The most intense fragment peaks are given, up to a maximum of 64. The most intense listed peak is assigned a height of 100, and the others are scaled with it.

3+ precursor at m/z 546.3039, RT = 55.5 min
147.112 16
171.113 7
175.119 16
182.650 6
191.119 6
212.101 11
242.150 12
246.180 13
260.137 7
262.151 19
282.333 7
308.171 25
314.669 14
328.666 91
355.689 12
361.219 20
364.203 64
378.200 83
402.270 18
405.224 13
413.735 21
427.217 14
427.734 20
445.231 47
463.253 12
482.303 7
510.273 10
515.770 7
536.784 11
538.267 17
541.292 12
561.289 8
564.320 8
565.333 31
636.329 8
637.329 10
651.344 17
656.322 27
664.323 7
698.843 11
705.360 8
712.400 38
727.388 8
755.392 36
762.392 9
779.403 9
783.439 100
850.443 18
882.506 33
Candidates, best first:
1. [Carbamidomethyl]-LHHPNVVAFYGVVK | medium, 65%
2. LH[Carbamidomethyl]HPNVVAFYGVVK | very low, 20%
Neutral mass: 1635.890 Da
Peak labels (top candidate): 147.112 (y1) | 246.180 (y2) | 402.270 (y4) | 565.333 (y5) | 712.400 (y6) | 783.439 (y7) | 882.506 (y8) | 171.113 (b1) | 308.171 (b2) | 445.231 (b3) | 656.322 (b5) | 328.666 (b5^2) | 755.392 (b6) | 378.200 (b6^2) | 427.734 (b7^2) | 463.253 (b8^2) | 536.784 (b9^2) | 427.217 (b3-18) | 212.101 (int(PN))

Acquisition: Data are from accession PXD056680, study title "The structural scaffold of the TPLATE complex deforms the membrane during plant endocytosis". The sample originates from Arabidopsis thaliana. Proteins were subjected to digestion with trypsin.